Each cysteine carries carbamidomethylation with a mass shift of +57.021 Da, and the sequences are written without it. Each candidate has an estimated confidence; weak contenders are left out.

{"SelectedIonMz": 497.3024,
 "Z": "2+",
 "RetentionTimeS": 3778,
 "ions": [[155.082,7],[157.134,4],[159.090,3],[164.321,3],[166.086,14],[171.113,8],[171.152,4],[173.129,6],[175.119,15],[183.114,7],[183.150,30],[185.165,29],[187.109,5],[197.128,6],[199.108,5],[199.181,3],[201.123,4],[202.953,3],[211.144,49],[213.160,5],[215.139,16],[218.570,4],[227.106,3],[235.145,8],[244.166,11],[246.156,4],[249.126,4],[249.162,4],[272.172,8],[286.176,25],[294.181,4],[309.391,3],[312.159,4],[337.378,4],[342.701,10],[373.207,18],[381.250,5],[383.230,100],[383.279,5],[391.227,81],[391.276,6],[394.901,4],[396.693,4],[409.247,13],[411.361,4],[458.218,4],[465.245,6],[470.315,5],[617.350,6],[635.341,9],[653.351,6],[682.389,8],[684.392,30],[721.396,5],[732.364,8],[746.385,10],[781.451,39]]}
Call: VLPPTIPEK (prob. 0.80)
Observed mass: 992.590 Da
Interpreted peaks: 391.227 -> y7++ | 781.451 -> y7 | 684.392 -> y6 | 185.165 -> a2 | 373.207 -> y3 | 409.247 -> int(LPPT) | 342.701 -> y6++ | 635.341 -> int(PPTIPE) | 213.160 -> b2

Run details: The sample is from Aquifex aeolicus. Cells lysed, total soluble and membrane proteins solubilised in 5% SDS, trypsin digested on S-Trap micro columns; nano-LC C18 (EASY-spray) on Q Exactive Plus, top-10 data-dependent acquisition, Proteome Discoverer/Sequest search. The sample: strain: VF5; material: cells; medium: SME mineral medium with thiosulfate under H2/CO2; time: late exponential phase; extract: total protein extract (5% SDS), S-Trap digestion. Protease used: trypsin. The peptide ions were fragmented by HCD.